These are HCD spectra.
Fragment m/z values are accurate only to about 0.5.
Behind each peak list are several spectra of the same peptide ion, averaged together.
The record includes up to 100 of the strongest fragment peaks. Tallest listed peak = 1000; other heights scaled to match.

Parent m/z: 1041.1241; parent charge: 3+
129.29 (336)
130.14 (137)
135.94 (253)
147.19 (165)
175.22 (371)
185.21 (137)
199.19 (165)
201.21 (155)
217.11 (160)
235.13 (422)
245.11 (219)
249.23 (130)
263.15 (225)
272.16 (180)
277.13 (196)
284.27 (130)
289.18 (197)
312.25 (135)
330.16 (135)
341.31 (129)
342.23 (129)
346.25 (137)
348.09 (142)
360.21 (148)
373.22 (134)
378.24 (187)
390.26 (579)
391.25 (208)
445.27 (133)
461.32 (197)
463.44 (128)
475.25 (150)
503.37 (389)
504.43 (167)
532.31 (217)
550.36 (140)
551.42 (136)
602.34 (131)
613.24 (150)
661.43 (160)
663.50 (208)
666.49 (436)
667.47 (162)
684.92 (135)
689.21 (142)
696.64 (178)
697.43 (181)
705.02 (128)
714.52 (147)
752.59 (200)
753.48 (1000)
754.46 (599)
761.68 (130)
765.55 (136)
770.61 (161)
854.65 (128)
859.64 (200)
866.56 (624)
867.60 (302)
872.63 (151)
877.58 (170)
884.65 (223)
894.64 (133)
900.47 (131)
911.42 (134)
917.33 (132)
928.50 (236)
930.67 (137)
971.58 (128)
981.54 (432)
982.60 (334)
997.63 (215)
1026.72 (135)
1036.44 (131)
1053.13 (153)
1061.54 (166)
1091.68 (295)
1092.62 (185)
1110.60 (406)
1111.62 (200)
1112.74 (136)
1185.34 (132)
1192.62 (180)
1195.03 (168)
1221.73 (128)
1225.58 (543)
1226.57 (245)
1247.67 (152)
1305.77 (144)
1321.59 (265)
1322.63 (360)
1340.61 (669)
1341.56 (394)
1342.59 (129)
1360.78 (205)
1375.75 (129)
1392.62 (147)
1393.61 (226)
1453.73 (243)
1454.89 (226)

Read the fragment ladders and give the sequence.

A neutral mass of 3120.350 Da follows from the precursor at m/z 1041.1241 with charge 3+.

Beginning at water plus a proton (19.018), read the y ions from the C-terminus:
y1 175.22: +156.20 = R
y2 289.18: +113.96 = N
y3 390.26: +101.08 = T
y4 503.37: +113.11 = L/I
y5 666.49: +163.12 = Y
y6 753.48: +86.99 = S
y7 866.56: +113.08 = L/I
y8 981.54: +114.98 = D
y9 1110.60: +129.06 = E
y10 1225.58: +114.98 = D
y11 1340.61: +115.03 = D
y12 1453.73: +113.12 = L/I
Step from the final y ion to the whole peptide (MH+): 1667.63 = residues left unassigned

Reading from the N-terminal end, the b series starts at a proton (1.007):
b2 263.15: +262.14 = tentatively D + F, or D + M(+15.99), or M + M, or V + Y, order unknown
b3 378.24: +115.09 = D
b5 550.36: +172.12 = tentatively A + T, or D + G, order unknown
b6 663.50: +113.14 = L/I
b8 928.50: +265.00 = tentatively H + K/Q, order unknown
b9 1091.68: +163.18 = Y
b10 1192.62: +100.94 = T
b11 1321.59: +128.97 = E
b12 1392.62: +71.03 = A

Given the precursor mass, the b ion at 1392.62 and the y ion at 1453.73 break bonds that are 276.02 apart: tentatively E + F, or E + M(+15.99), or L/I + Y, order unknown

These singly charged ions give only part of the sequence: [gap 262.14]D[gap 172.12]L[gap 265.00]YTEA[gap 276.02]LDDEDLSYLTNR. Read L as L or I.

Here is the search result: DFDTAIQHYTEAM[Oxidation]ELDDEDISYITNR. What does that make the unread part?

DF weighs 262.095, for the gap of 262.14.
TA weighs 172.085, for the gap of 172.12.
QH weighs 265.117, for the gap of 265.00.
M[Oxidation]E weighs 276.078, for the gap of 276.02.
The peptide's calculated mass is 3120.351 Da.

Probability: 99%
Fragment annotation: 175.22 is y1 | 235.13 is a2 | 245.11 is b2-H2O | 263.15 is b2 | 272.16 is y2-NH3 | 289.18 is y2 | 360.21 is b3-H2O | 373.22 is y3-NH3 | 378.24 is b3 | 390.26 is y3 | 391.25 is y3 13C | 503.37 is y4 | 504.43 is y4 13C | 532.31 is b5-H2O | 550.36 is b5 | 661.43 is b11++ | 663.50 is b6 | 666.49 is y5 | 667.47 is y5 13C | 753.48 is y6 | 754.46 is y6 13C | 770.61 is b13++ | 866.56 is y7 | 867.60 is y7 13C | 911.42 is b8-NH3 | 928.50 is b8 | 981.54 is y8 | 982.60 is y8 13C | 1091.68 is b9 | 1110.60 is y9 | 1111.62 is y9 13C | 1185.34 is b20++ | 1192.62 is b10 | 1225.58 is y10 | 1226.57 is y10 13C | 1321.59 is b11 | 1340.61 is y11 | 1341.56 is y11 13C | 1392.62 is b12 | 1453.73 is y12 | 1454.89 is y12 13C